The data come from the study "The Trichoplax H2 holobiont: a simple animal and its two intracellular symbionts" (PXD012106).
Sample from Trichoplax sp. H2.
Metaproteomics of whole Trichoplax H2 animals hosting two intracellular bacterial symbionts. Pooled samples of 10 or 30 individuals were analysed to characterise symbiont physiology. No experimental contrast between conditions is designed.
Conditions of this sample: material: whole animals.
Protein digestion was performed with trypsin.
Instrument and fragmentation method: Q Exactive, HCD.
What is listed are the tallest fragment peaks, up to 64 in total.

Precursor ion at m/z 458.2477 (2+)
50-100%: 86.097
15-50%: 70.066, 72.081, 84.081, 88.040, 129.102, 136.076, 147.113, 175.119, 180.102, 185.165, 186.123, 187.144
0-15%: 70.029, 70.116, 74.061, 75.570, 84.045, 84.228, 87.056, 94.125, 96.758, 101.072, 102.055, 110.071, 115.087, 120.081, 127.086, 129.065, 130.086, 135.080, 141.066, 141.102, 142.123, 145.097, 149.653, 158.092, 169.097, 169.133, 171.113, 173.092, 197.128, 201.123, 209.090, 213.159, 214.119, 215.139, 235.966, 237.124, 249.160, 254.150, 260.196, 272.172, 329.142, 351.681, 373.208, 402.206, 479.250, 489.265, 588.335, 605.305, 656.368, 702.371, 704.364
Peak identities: y1 +K = 147.113, y2 +L = 260.196, y4 +ND = 489.265, y5 +V = 588.335, y6 +N = 702.371, b2 +NV = 214.119, y1-18 = 129.102, y1-17 = 130.086, a1 = 87.056, a2 = 186.123, internal VND = 329.142, imm(V) = 72.081, imm(K-17) = 84.081, imm(L/I) = 86.097, imm(D) = 88.040
Shortlist: {"NVNVNDLK": "99%"}
PTMs: none; Explained intensity: 50%; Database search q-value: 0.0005; Source protein: UDP-glucose:glycoprotein glucosyltransferase 1 (TRIADDRAFT_52234, B3RM47); Protein positions: 819-826; Residues whose order the peaks leave open: N1-V2, N5-D6